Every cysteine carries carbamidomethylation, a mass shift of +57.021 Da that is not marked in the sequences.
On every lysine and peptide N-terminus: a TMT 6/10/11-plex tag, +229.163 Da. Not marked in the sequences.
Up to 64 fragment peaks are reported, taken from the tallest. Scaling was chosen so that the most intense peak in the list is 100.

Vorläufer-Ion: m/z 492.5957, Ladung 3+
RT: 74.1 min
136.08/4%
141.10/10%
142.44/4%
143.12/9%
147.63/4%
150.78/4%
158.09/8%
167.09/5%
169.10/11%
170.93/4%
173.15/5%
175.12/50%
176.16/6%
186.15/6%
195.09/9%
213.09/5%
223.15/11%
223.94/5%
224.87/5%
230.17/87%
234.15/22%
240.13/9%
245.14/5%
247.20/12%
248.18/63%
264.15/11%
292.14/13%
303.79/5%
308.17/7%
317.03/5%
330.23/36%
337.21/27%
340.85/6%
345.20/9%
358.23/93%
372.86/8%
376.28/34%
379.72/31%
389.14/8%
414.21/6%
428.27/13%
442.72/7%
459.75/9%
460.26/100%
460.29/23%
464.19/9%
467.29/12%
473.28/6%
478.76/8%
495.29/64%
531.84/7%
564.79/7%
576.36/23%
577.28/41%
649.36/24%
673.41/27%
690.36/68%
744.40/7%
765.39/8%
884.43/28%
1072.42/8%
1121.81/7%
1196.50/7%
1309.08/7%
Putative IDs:
- QHPGHLLCER, high, 99%
Modified residues: only the fixed ones
Monoisotopic mass: 1474.7666 Da
Mass error: -0.9 ppm
Protein's organism: Homo sapiens
Explained peaks: 358.23 [b1]; 230.17 [cleaved tag]; 690.36 [y5]; 495.29 [b2]; 175.12 [y1]; 577.28 [y4]; 330.23 [a1]; 884.43 [y7]; 649.36 [b4]; 292.14 [int. HPG]; 467.29 [a2]; 464.19 [y3]; 158.09 [y1-NH3]; 308.17 [int. GHL]; 442.72 [y7++]; 414.21 [y6++]

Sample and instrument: The sample was taken from Homo sapiens. The sample: material: lung tissue; clinical group: never-smoker lung adenocarcinoma without EGFR or ALK alteration; extract: tryptic peptides, high-pH reversed-phase fraction, global proteome; fraction: 9. The digestion used trypsin. Acquisition details: instrument Q Exactive, fragmentation HCD.